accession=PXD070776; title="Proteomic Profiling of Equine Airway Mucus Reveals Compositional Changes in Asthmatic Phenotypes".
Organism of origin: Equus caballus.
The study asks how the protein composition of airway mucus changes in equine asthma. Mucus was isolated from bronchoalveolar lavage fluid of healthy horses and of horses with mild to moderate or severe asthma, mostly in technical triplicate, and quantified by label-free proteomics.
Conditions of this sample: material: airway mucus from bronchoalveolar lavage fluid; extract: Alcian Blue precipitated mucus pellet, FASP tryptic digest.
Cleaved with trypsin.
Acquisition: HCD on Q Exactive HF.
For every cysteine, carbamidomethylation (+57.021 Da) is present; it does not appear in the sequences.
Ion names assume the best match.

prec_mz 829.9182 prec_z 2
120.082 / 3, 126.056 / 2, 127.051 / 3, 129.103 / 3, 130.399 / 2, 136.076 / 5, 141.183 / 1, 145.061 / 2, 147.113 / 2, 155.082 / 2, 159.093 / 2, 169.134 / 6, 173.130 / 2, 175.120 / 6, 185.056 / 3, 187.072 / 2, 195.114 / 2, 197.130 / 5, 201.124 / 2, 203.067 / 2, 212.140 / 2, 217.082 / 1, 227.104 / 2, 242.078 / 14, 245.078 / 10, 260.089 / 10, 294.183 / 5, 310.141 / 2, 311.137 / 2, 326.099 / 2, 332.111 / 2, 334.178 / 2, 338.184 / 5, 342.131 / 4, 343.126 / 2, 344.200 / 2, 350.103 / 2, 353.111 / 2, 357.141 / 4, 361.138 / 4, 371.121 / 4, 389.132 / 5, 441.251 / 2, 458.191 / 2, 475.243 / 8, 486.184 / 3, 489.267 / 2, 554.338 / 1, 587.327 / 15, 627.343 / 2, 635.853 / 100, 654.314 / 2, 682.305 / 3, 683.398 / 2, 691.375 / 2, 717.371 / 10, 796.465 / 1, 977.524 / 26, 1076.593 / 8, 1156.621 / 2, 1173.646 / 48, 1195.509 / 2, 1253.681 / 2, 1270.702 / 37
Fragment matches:
m/z 175.120: y1 +R
m/z 338.184: y2 +Y
m/z 475.243: y3 +H
m/z 717.371: y5 +EI
m/z 977.524: y7 +FL
m/z 489.267: y7²⁺
m/z 1076.593: y8 +V
m/z 1173.646: y9 +P
m/z 587.327: y9²⁺
m/z 1270.702: y10 +P
m/z 635.853: y10²⁺
m/z 145.061: b2 +GS
m/z 260.089: b3 +D
m/z 389.132: b4 +E
m/z 486.184: b5 +P
m/z 682.305: b7 +PV
m/z 1156.621: y9-NH3
m/z 1253.681: y10-NH3
m/z 627.343: y10-NH3²⁺
m/z 691.375: y11-H2O²⁺
m/z 127.051: b2-H2O
m/z 242.078: b3-H2O
m/z 371.121: b4-H2O
m/z 361.138: a4
m/z 458.191: a5
m/z 654.314: a7
m/z 169.134: PV-CO internal
m/z 185.056: SD-H2O internal
m/z 195.114: PP internal
m/z 197.130: PV internal
m/z 203.067: SD internal
m/z 217.082: DE-CO internal
m/z 227.104: EP internal
m/z 245.078: DE internal
m/z 294.183: PPV internal
m/z 332.111: SDE internal
m/z 342.131: DEP internal
m/z 344.200: PVF internal
m/z 441.251: PPVF internal
m/z 554.338: PPVFL internal
m/z 120.082: F immonium
m/z 136.076: Y immonium
Peptide: GSDEPPVFLEIHYR
Match confidence: almost certain
Modified residues: none
Formula: C76H111N19O23
Calculated mass: 1657.8100 Da
Precursor error: +7.1 ppm
Share of listed intensity explained: 90%
Bond coverage: 10 of 13
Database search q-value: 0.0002
Precursor neutral mass: 1657.822 Da